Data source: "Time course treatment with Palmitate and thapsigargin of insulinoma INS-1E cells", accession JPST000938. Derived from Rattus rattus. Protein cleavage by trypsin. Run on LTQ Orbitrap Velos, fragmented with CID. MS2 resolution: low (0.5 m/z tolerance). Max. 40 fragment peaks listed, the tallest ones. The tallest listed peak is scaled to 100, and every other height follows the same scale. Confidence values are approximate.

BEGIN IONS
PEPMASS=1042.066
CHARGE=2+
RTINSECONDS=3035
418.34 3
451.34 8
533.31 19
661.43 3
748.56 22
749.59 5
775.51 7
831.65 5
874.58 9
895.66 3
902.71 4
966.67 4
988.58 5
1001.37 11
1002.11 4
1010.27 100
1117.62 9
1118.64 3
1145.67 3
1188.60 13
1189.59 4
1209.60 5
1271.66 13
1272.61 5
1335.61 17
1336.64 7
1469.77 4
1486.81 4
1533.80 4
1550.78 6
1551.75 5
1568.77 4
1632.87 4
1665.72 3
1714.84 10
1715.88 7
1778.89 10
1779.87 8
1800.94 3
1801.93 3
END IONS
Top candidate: (itraq8)-LDQNVNEAM(ox)PSLK(itraq8) (99%)
Explained intensity: 46% | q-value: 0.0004 | Protein: Similar to human chromosome 5 open reading frame 15 (C10h5orf15, D3ZQ77) | Position in protein: 261-273 | Neutral mass: 2082.117 Da | Residues the ladder does not order: P10-L12
Fragment annotation: b1 = 418.34 | y1 = 451.34 | b2 = 533.31 | b3 = 661.43 | y4 = 748.56 | y4 13C = 749.59 | b4 = 775.51 | b5 = 874.58 | y5 = 895.66 | y6 = 966.67 | b6 = 988.58 | b7 = 1117.62 | b7 13C = 1118.64 | b8 = 1188.60 | b8 13C = 1189.59 | y8 = 1209.60 | b9 = 1335.61 | b9 13C = 1336.64 | y11-17 = 1533.80 | y11 = 1550.78 | y11 13C = 1551.75 | b12 = 1632.87 | y12 = 1665.72